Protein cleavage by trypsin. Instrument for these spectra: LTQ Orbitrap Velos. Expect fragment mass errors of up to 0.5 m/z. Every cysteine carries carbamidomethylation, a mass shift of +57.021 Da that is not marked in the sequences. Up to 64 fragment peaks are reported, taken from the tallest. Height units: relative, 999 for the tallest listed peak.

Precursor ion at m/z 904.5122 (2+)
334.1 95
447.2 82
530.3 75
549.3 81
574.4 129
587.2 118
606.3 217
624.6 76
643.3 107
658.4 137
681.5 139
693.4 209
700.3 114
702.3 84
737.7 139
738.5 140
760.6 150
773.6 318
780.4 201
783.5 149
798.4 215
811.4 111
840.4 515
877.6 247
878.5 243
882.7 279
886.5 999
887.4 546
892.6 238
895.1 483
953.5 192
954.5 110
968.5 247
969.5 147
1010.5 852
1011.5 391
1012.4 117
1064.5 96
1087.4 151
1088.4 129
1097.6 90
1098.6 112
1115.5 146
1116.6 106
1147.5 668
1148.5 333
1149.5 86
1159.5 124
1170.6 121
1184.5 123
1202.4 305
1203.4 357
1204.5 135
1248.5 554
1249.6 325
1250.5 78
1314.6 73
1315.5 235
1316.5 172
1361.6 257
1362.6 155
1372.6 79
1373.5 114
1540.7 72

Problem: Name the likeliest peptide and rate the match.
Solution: {"VYAILTHGIFSGPAISR[Label:13C(6)]": 0.99}

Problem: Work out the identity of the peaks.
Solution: {"y10+": 1010.5, "y11+": 1147.5, "y12+": 1248.5, "y8+": 840.4, "precursor-H2O++": 895.1, "y10+ isotope": 1011.5, "y11+ isotope": 1148.5, "y12+ isotope": 1249.6, "y15++": 773.6, "y13+": 1361.6, "b9+": 968.5, "y6+": 606.3, "b7+": 798.4, "y7+": 693.4, "b7-H2O+": 780.4, "y9+": 953.5, "y13+ isotope": 1362.6, "b9+ isotope": 969.5, "b10+": 1115.5, "y13++": 681.5, "y11++": 574.4, "b11-H2O+": 1184.5, "y9+ isotope": 954.5, "b6-H2O+": 643.3, "b10+ isotope": 1116.6, "b3+": 334.1, "b10-H2O+": 1097.6, "b4+": 447.2, "y5+": 549.3, "y12++": 624.6, "b15+": 1540.7}

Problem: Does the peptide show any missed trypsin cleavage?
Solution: It has none.

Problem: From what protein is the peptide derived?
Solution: Ribose-phosphate pyrophosphokinase 1 (PRPS1, P60891), residues 244 to 260 (not unique: other genes encoding it, 2).